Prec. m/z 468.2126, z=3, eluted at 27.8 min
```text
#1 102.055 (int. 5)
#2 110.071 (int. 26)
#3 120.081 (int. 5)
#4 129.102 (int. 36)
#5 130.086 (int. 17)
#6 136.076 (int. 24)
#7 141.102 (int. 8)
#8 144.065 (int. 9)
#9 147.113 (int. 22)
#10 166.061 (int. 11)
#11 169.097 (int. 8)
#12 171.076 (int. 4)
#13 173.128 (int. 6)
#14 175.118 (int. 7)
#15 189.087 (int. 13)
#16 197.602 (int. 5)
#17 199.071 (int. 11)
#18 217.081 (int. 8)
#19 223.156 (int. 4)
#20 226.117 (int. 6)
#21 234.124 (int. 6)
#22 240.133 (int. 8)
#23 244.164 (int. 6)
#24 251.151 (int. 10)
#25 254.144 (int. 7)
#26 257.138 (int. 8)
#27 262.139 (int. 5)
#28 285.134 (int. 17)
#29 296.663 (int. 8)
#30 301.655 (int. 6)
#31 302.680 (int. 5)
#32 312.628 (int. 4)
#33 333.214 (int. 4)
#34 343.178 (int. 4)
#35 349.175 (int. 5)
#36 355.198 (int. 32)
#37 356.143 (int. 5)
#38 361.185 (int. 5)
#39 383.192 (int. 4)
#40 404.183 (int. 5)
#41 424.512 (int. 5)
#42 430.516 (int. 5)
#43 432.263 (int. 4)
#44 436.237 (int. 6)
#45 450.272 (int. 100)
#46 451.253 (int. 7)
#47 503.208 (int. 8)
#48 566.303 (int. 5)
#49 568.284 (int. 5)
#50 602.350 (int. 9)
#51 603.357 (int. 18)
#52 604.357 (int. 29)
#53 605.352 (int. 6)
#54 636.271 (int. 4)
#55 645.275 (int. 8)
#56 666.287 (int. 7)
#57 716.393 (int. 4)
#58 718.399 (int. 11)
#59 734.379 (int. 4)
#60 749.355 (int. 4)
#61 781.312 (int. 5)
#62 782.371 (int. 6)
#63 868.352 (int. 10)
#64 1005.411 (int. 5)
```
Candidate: IHFHSDSETSDK
Reliability: 99%
Mods: none
Chemical formula: C59H87N17O23
Error: -0.1 ppm
Intensity explained: 28%
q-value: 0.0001
Source protein: Cubilin (Cubn, Q9JLB4)
Protein positions: 682-693
Organism: Mus musculus
Measured neutral mass: 1401.616 Da
Stretches of unproven order: S7-T9
Ions assigned: imm E (102.055) | imm H (110.071) | imm F (120.081) | y1-H2O (129.102) | y1-NH3 (130.086) | y1 (147.113) | a2 (223.156) | b2 (251.151) | y2 (262.139) | y3 (349.175) | y11+++ (430.516) | y9++ (503.208) | y11-H2O++ (636.271) | y11++ (645.275) | y6 (666.287) | y7 (781.312) | y8 (868.352) | y9 (1005.411)

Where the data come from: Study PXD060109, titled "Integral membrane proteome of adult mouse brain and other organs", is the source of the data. The sample was obtained from Mus musculus. Sample details: genotype: wild type; material: intestine; extract: integral membrane fraction (carbonate-extracted); time: adult. Peptides were produced with trypsin as the protease.